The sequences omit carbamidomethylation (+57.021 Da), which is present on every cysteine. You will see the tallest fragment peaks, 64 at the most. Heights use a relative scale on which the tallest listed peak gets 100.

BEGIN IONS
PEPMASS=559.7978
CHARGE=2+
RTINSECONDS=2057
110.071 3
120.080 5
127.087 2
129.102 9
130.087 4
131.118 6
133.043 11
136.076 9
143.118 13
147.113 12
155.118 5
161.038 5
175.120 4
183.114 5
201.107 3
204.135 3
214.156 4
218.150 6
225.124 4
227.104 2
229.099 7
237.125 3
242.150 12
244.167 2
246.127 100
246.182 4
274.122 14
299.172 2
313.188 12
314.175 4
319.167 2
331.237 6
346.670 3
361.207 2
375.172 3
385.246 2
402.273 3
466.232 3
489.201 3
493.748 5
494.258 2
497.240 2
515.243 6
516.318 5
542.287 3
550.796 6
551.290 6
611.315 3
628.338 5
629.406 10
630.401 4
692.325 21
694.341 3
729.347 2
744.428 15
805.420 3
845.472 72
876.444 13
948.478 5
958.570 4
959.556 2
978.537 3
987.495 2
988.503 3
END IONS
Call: CITDLNALAK
Est. probability: 0.99
Chemical formula: C47H83N13O16S | Precursor mass error: +0.8 ppm | Share of listed intensity explained: 57% | Backbone bonds with an ion: 9 of 9 | Neutral mass: 1117.581 Da | Order not shown by the fragments: none
Explained peaks: y1-H2O 129.10 | y1-NH3 130.09 | a1 133.04 | y1 147.11 | y2 218.15 | a2 246.13 | b2 274.12 | internal-LNA 299.17 | y3 331.24 | b3 375.17 | y4-NH3 385.25 | y4 402.27 | y5 516.32 | prec-H2O++ 550.80 | prec-NH3++ 551.29 | y6 629.41 | y7 744.43 | y8 845.47 | y9 958.57

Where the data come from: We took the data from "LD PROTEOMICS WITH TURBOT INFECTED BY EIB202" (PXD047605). In terms of species, the sample is from Scophthalmus maximus. Sample details: material: liver lipid droplets; time: 48 hours post-injection; treatment: PBS injection (control). Digest: trypsin. The instrument in this experiment was Q Exactive HF; ions were fragmented by HCD.